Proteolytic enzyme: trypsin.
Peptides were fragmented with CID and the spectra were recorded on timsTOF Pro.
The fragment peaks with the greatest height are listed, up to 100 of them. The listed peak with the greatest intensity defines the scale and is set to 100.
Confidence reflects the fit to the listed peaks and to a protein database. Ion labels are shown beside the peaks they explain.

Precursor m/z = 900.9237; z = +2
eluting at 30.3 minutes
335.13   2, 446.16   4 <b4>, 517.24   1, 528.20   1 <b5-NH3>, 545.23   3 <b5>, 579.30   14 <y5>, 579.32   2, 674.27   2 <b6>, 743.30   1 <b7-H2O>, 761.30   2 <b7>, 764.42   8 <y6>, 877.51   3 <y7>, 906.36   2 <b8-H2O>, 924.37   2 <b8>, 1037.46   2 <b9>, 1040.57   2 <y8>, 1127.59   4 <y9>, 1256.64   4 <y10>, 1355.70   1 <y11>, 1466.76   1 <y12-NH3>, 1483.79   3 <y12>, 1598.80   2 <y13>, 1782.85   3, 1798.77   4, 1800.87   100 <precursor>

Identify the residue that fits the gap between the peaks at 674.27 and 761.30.
The gap is 87.03, which matches serine (S), residue mass 87.03.

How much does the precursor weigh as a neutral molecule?
Multiplying (m/z − 1.00728) by 2 gives a neutral mass of 1799.833 Da.

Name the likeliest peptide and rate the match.
SDDQVESYIK[+57.0215]PSYGR
Conf.: 0.90
Runners-up: none

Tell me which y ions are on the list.
y5, y6, y7, y8, y9, y10, y11, y12 and y13.

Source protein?
Uncharacterized protein At5g39570 (At5g39570, Q9FKA5), residues 276 to 290.

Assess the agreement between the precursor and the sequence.
Expected m/z 900.9236; deviation +0.1 ppm.